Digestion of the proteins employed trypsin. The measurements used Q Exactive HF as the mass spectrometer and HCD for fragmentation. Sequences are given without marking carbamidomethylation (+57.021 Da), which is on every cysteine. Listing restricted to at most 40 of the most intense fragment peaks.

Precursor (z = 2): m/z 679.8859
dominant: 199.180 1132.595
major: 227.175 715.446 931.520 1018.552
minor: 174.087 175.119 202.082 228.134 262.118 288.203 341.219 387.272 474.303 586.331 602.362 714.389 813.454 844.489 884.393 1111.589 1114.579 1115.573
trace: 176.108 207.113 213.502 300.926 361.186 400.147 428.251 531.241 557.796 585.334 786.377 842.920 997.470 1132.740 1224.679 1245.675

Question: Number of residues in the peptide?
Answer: Peptide length = 12 residues.

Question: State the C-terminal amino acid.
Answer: The residue is arginine (R).

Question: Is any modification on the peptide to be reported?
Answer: No, there is none to report.

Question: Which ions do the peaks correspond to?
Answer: {"175.119": "y1", "288.203": "y2", "387.272": "y3", "474.303": "y4", "602.362": "y5", "715.446": "y6", "844.489": "y7", "931.520": "y8", "1018.552": "y9", "1132.595": "y10", "1245.675": "y11", "227.175": "b2", "341.219": "b3", "428.251": "b4", "585.334": "y5-NH3", "1114.579": "y10-H2O", "1115.573": "y10-NH3", "557.796": "y10-H2O++", "199.180": "a2", "174.087": "NS-CO internal", "202.082": "NS internal", "228.134": "IN internal"}

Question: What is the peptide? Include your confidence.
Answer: {"LINSSELQSVIR": "90%", "LINSSEIQSVLR": "10%"}
These differ only by I and L, which have the same mass.

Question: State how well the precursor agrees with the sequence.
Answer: The error is +0.5 ppm relative to the theoretical m/z of 679.8855.

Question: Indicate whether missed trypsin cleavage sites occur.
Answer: It has none.

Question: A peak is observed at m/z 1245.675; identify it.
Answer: That peak, m/z 1245.675, is y11: the last 11 residues (INSSELQSVIR), charge 1+.